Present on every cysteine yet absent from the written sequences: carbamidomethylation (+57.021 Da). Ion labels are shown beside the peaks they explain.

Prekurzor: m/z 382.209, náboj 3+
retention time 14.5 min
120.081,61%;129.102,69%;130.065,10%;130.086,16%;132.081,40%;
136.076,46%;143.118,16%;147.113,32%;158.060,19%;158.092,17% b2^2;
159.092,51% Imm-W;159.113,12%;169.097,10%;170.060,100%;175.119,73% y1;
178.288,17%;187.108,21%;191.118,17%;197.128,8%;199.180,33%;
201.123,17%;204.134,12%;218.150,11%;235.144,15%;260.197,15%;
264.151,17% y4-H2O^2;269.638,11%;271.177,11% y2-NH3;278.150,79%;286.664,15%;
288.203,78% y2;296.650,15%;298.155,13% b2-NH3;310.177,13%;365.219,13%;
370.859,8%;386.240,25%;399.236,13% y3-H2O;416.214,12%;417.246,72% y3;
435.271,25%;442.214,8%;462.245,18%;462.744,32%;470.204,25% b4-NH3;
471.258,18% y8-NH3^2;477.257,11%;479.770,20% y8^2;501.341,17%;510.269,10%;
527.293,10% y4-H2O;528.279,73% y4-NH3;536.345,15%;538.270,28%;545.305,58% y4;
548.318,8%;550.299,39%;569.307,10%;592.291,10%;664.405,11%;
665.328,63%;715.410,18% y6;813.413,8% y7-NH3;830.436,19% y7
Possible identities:
1. WKDGLQELR (prob. 99%)
Molecular formula: C51H81N15O15 | Monoisotopic mass: 1143.6037 Da | Explained intensity: 35% | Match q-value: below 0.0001 | Protein match: Cytoplasmic dynein 2 heavy chain 1 (Dync2h1, Q45VK7) | Species: Mus musculus | Observed mass: 1143.605 Da

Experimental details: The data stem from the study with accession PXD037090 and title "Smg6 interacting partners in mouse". Sample species: Mus musculus. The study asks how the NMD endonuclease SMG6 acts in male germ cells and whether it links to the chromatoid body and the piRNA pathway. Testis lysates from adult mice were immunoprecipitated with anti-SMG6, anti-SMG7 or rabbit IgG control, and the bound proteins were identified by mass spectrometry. Sample conditions: material: chromatoid body from testis; genotype: control (Smg6 floxed, Ngn3-Cre negative); extract: DDX4 immunoprecipitation (chromatoid body isolation). Proteins were proteolysed with trypsin. Mass spectrometer LTQ Orbitrap Elite, fragmentation HCD.